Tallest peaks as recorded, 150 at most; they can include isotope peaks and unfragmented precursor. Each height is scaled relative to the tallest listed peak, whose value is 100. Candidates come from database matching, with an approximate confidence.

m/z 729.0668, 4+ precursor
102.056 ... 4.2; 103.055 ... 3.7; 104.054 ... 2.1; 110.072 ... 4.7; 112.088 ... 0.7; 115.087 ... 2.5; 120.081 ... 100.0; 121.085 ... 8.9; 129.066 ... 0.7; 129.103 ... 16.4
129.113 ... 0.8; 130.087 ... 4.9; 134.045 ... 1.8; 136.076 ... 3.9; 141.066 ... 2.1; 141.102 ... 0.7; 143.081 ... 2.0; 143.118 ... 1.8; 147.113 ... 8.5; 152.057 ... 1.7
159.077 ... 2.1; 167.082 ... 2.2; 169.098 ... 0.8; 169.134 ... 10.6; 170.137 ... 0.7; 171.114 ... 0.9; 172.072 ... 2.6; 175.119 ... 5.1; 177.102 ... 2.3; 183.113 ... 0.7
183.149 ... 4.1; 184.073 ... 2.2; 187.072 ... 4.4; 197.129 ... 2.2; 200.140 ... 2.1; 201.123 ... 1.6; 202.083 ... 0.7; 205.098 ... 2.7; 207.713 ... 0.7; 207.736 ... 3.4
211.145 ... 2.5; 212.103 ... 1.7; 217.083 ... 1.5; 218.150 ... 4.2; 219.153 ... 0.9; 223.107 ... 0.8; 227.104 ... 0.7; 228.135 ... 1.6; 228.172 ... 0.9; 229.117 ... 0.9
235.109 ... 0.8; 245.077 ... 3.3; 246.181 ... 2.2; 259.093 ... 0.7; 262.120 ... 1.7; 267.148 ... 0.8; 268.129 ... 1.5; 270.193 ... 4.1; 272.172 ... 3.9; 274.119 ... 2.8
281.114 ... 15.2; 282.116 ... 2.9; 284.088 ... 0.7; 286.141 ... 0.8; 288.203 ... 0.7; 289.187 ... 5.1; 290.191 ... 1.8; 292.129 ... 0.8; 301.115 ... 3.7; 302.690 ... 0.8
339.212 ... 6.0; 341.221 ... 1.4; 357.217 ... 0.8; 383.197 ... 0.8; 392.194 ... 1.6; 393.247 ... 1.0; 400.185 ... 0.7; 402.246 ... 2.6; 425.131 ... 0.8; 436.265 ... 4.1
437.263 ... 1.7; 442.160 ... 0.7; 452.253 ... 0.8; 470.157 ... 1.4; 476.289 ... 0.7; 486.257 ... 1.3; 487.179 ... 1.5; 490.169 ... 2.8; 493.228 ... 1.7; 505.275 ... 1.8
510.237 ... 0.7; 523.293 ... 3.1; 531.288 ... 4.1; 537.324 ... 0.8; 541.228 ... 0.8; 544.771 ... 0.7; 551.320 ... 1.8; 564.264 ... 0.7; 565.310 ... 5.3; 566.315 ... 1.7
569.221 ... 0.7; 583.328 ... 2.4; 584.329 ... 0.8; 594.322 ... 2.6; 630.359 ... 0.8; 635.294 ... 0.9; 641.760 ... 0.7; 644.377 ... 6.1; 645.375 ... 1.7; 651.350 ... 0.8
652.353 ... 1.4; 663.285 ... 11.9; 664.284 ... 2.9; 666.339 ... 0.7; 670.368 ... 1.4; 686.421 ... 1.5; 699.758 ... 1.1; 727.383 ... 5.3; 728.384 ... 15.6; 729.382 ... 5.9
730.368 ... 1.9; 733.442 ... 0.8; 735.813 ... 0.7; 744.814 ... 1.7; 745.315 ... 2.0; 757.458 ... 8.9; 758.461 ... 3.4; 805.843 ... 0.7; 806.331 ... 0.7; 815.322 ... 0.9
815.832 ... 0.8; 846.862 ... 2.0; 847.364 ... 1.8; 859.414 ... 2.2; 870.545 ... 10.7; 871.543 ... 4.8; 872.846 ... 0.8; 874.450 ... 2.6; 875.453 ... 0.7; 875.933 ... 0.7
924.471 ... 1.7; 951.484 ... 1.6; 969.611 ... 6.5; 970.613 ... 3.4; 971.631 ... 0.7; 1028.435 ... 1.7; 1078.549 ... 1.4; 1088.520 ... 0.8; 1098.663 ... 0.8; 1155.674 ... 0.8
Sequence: RLS(ph)PEPVADEEDEYDHGEVDASFVK - 90%
Mods: phosphorylation on S3; Monoisotopic mass: 2912.2389 Da; Explained intensity: 47%; Taxon: Neurospora crassa; Stretches of unproven order: R1-L2, S3-E5, P6-V7, A8-E11, D12-D15, G17-V19, A21-S22
Assigned peaks: imm(E) = 102.056, imm(H) = 110.072, imm(R-NH3) = 112.088, imm(F) = 120.081, imm(F) iso1 = 121.085, y1-H2O = 129.103, a1 = 129.113, y1-NH3 = 130.087, imm(Y) = 136.076, int. AS-H2O = 141.066, int. VA-CO = 143.118, y1 = 147.113, int. AS = 159.077, int. VA = 171.114, int. AD = 187.072, y3²⁺ = 197.129, int. EV-CO = 201.123, int. DE-CO = 217.083, int. PE = 227.104, y2-H2O = 228.172, int. EV = 229.117, int. SF = 235.109, int. DE = 245.077, y2 = 246.181, int. EE = 259.093, b2 = 270.193, int. VAD = 286.141, b3-H3PO4 = 339.212, y3 = 393.247, b4-H3PO4 = 436.265, y10²⁺ = 544.771, y5 = 551.320, b5-H3PO4 = 565.310, b5-H3PO4 iso1 = 566.315, a5 = 635.294, b5 = 663.285, b5 iso1 = 664.284, y6 = 666.339, y14²⁺ = 805.843, b7 = 859.414, y9 = 951.484, b9-NH3 = 1028.435, y10 = 1088.520

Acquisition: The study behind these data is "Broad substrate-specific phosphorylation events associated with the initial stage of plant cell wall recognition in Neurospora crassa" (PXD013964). Material from Neurospora crassa was analysed. Conditions of this sample: strain: FGSC 2489; genotype: wild type; medium: Vogel's salts, pre-grown on 2% sucrose; treatment: cellobiose; dose: 0.5%; time: 2 minute; extract: IMAC phosphopeptide enrichment. Proteolytic enzyme: trypsin. The data come from Q Exactive.